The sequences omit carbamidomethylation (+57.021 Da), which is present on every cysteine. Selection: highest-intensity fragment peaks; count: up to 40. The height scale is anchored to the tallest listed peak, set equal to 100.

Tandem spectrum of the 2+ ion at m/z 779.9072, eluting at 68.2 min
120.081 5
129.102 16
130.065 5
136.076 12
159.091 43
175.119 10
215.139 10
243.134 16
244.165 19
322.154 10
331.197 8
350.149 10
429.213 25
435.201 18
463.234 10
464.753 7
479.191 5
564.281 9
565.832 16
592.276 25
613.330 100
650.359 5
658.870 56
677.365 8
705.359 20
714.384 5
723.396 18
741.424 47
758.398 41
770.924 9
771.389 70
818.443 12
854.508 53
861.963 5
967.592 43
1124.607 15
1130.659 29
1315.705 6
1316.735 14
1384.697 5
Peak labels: no ion series assigned
Candidate sequences: not identified
Neutral mass: 1557.800 Da

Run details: Species: Homo sapiens. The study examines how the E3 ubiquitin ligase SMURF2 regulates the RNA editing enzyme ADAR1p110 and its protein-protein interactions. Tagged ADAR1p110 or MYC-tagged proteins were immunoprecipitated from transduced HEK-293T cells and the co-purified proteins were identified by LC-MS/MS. Experimental condition: strain: HEK-293T; material: cells. Proteins were subjected to digestion with trypsin. Mass spectrometer: Q Exactive. Fragmentation method: HCD.